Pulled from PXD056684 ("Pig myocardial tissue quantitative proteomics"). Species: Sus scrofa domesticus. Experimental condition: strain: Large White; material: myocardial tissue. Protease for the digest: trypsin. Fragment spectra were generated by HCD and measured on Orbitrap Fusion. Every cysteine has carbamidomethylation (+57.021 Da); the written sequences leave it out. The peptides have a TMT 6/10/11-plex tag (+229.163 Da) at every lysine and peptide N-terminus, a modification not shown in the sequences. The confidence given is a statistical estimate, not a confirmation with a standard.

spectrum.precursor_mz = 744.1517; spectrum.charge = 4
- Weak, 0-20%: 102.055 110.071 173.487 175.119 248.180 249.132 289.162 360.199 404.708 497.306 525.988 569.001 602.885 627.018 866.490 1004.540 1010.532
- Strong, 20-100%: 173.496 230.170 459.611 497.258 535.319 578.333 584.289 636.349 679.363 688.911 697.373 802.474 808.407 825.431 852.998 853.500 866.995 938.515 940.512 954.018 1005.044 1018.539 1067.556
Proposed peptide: KKMEGDLNEM(+15.99)EIQLNHANR, 0.99
Modified residues: oxidation on M10
Elemental formula: C117[13C]12H216N33[15N]3O39S2
Monoisotopic mass: 2972.5780 Da
Precursor mass error: -0.1 ppm
Intensity explained: 49%
Backbone bonds with an ion: 11 of 18
Fragment annotation: 175.12: y1, 289.16: y2, 360.20: y3, 497.26: y4, 249.13: y4++, 602.89: b4++, 688.91: b6++, 459.61: b6+++, 497.31: b7+++, 802.47: b8++, 535.32: b8+++, 867.00: b9++, 578.33: b9+++, 940.51: b10++, 1005.04: b11++, 102.06: immonium E, 110.07: immonium H, 230.17: whole tag